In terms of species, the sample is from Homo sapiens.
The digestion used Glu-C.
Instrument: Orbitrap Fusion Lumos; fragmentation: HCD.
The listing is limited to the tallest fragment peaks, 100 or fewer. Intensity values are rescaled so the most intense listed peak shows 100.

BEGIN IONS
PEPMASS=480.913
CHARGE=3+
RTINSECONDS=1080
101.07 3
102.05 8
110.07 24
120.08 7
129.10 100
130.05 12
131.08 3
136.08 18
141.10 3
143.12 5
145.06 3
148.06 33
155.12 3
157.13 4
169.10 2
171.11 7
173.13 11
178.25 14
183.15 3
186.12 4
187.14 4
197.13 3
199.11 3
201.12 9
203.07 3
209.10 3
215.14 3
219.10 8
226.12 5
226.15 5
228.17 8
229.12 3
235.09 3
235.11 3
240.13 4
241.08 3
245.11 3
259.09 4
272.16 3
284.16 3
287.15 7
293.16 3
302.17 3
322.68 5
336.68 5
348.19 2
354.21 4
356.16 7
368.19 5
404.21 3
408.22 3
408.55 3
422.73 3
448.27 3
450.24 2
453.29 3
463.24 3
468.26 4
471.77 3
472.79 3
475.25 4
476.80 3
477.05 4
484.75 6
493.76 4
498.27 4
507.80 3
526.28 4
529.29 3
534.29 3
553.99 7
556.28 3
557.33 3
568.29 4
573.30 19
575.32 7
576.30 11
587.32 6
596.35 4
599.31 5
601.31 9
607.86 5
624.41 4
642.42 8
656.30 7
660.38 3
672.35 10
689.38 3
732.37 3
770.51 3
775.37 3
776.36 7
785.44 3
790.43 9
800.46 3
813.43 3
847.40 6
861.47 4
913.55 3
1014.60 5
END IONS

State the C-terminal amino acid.
E, that is, glutamate.

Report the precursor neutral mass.
That works out to 1439.717 Da: (m/z − 1.00728) × 3.

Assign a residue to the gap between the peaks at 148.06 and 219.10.
A residue mass of 71.04, that of alanine (A), matches the observed gap of 71.04.

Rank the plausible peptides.
SGVKYHINSVHAE - firm, 99%

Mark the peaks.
{"102.05": "immonium E", "110.07": "immonium H", "130.05": "y1-18", "136.08": "immonium Y", "145.06": "b2", "148.06": "y1", "219.10": "y2", "226.12": "b3-18", "336.68": "b6^2+", "354.21": "b4-18", "356.16": "y3", "450.24": "b8^2+", "484.75": "b9-18^2+", "493.76": "b9^2+", "534.29": "b10-18^2+", "599.31": "y10^2+", "656.30": "y6", "672.35": "b6"}

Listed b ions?
b2, b6, b8 and b9.

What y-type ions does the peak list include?
y1, y2, y3, y6 and y10.

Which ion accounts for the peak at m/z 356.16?
The ion observed at m/z 356.16 is y3. It represents the last 3 residues (HAE), charge 1+.

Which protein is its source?
Zinc finger protein 512 (ZNF512, Q96ME7), residues 453 to 465.